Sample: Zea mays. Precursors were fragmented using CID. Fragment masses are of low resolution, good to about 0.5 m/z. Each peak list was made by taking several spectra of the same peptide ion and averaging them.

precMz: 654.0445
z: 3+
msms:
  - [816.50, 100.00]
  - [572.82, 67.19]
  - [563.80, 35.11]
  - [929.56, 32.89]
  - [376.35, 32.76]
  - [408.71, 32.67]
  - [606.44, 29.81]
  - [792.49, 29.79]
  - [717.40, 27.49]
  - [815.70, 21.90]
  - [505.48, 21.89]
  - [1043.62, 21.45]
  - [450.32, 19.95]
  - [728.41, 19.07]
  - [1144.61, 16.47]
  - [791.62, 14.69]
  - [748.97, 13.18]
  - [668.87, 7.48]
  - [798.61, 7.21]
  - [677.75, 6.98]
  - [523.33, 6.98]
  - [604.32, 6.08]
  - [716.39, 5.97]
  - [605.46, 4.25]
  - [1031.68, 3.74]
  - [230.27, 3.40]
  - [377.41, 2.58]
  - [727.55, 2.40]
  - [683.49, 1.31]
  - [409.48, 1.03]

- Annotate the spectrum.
  376.35 y1 | 505.48 y2 | 606.44 y3 | 1031.68 y7 | 604.32 b3 | 717.40 b4 | 929.56 b6 | 1043.62 b7 | 450.32 y6-H2O^2 | 563.80 b8-H2O^2 | 668.87 b10-H2O^2 | 408.71 y5^2 or b5^2 | 572.82 b8^2 or y8^2 | 728.41 b11^2 or y11^2 | 816.50 y5 or b5 | 1144.61 b8 or y8 | 377.41 y1 iso1

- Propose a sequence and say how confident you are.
  [+229.1629]-C[+57.0215]DVIVINTPLTEK[+229.1629]
Confidence in the match: confident, 99%
Not ruled out: none close

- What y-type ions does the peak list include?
  y1, y2, y3 and y7.

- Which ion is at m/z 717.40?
  At m/z 717.40: b4, corresponding to the first 4 residues (CDVI), charge 1+.